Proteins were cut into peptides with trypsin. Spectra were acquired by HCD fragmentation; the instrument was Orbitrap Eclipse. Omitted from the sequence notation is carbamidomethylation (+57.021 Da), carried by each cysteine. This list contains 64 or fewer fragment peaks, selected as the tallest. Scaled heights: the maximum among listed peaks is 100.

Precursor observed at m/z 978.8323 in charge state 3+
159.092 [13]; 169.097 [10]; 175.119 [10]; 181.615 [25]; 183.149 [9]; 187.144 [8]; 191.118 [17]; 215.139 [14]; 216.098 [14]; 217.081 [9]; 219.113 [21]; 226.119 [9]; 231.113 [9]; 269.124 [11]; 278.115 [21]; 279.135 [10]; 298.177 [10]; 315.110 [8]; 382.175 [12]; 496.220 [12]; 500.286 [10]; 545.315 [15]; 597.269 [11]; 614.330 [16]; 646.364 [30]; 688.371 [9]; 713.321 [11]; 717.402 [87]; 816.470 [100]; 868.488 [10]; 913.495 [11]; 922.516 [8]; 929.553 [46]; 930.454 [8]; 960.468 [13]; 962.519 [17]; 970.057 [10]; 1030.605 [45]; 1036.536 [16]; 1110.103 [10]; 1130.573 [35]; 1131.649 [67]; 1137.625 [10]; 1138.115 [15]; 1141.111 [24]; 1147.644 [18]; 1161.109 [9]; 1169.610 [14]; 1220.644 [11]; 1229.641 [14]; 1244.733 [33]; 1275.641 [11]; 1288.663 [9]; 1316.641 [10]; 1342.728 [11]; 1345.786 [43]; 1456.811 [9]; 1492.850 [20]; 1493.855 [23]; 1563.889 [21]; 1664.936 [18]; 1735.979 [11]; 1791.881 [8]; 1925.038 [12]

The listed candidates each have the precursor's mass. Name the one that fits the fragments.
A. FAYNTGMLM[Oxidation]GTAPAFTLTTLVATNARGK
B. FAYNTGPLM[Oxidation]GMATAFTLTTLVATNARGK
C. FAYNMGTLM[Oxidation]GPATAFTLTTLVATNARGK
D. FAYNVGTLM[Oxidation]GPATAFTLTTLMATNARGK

B - FAYNTGPLM[Oxidation]GMATAFTLTTLVATNARGK. b and y ions matched in the spectrum: 17 for A, 21 for B, 17 for C and 6 for D.

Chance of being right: 95%
Peaks accounted for:
| m/z | ion |
|---|---|
| 187.144 | internal-TL-CO |
| 191.118 | a2 |
| 215.139 | internal-TL |
| 216.098 | internal-NT |
| 219.113 | b2 |
| 278.115 | internal-YN |
| 382.175 | b3 |
| 496.220 | b4 |
| 545.315 | y5 |
| 597.269 | b5 |
| 646.364 | y6 |
| 717.402 | y7 |
| 816.470 | y8 |
| 868.488 | y17++ |
| 929.553 | y9 |
| 962.519 | y19++ |
| 1030.605 | y10 |
| 1131.649 | y11 |
| 1137.625 | y23-CH4SO++ |
| 1141.111 | y22++ |
| 1161.109 | y23-NH3++ |
| 1169.610 | y23++ |
| 1244.733 | y12 |
| 1345.786 | y13 |
| 1492.850 | y14 |
| 1493.855 | y14 M+1 |
| 1563.889 | y15 |
| 1664.936 | y16 |
| 1735.979 | y17 |